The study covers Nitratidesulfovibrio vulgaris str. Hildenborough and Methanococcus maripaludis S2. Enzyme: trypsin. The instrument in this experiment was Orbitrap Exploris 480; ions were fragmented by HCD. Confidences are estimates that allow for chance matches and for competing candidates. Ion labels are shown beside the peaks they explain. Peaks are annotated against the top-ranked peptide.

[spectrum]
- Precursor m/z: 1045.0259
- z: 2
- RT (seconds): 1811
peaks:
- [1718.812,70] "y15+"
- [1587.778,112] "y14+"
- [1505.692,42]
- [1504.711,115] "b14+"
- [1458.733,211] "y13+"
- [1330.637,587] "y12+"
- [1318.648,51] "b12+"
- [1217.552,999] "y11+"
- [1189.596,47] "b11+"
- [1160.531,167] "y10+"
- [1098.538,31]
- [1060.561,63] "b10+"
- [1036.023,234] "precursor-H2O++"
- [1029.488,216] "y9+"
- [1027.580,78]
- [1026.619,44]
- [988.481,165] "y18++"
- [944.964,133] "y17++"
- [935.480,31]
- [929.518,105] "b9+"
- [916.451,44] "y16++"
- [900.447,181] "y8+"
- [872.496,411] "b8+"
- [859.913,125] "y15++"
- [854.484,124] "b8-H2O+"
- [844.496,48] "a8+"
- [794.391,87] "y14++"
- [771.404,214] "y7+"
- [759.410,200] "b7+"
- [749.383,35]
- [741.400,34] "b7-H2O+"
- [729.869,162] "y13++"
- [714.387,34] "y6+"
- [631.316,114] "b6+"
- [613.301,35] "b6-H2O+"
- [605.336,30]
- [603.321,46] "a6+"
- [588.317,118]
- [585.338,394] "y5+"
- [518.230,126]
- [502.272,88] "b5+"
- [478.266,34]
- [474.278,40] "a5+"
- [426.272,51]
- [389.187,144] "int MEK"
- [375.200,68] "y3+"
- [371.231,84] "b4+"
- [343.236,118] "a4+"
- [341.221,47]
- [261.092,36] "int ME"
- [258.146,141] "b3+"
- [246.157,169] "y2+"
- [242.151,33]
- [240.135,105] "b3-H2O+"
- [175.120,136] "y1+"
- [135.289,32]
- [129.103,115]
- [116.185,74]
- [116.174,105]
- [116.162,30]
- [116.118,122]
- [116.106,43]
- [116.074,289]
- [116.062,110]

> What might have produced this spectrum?
ISGLMEKLGMEEGEPIEAR
Confidence in the match: 99%
Alternative assignments: -

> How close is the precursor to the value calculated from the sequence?
A theoretical m/z of 1045.0188 puts the error at +6.8 ppm.

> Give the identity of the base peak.
Identity of m/z 1217.552: y11+ - the last 11 residues (GMEEGEPIEAR), charge 1+.

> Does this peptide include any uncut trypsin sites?
Yes: after K7 (1 in all).